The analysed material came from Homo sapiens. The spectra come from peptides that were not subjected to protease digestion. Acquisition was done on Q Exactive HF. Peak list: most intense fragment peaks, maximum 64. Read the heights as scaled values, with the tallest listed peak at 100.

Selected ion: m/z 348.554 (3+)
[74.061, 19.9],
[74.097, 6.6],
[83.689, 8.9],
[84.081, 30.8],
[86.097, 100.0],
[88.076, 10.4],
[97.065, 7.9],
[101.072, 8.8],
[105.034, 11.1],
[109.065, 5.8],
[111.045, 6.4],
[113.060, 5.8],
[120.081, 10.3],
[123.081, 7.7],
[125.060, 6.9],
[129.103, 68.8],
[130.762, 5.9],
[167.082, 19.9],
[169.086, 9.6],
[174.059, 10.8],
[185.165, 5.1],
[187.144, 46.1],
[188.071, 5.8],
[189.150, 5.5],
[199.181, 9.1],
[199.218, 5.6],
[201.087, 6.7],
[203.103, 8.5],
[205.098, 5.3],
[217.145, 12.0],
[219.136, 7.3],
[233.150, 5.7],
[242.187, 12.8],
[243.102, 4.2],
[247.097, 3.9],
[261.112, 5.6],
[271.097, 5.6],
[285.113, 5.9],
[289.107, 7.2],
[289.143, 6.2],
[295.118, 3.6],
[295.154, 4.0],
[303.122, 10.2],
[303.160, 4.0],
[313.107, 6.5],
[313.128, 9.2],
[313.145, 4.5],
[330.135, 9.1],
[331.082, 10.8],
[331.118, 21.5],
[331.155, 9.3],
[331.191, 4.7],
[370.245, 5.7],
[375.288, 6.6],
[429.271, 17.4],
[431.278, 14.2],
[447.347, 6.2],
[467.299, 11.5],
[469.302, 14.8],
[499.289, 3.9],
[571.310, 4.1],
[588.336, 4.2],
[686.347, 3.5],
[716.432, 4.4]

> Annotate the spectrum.
233.150 = y2; 242.187 = b2; 370.245 = b3; 499.289 = b4; 74.061 = immonium T; 84.081 = immonium K-NH3; 86.097 = immonium L/I; 101.072 = immonium Q

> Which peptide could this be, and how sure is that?
  KLQEALKTI | 95%

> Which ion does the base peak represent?
The annotation at m/z 86.097 is immonium L/I, which stands for the immonium ion of leucine or isoleucine.